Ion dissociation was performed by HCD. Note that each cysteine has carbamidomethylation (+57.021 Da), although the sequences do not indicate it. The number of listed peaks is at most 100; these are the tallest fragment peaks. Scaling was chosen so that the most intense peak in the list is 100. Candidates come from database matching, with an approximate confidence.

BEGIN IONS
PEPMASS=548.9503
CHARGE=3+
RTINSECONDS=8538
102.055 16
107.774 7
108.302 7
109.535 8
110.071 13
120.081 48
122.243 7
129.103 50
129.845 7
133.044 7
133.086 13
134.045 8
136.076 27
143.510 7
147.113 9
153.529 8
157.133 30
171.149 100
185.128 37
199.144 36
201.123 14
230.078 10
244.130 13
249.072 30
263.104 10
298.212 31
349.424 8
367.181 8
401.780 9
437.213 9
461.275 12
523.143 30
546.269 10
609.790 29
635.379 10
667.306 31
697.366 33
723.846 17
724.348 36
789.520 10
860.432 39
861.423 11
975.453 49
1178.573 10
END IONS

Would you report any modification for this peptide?
Modifications to report: none.

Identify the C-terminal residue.
D = aspartate.

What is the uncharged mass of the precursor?
The calculation (m/z − 1.00728) × 3 returns 1643.829 Da.

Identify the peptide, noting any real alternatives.
1) VVLDDKDYFLFRD, 99%

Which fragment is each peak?
171.15  a2
975.45  y7
120.08  immonium F
860.43  y6
199.14  b2
697.37  y5
667.31  y10++
609.79  y9++
136.08  immonium Y
723.85  y11++
244.13  internal DK
437.21  y3
134.05  y1

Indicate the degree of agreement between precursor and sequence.
Theoretical m/z = 548.9471, thus error = +5.8 ppm.

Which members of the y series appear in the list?
y1, y3, y5, y6, y7, y9, y10 and y11.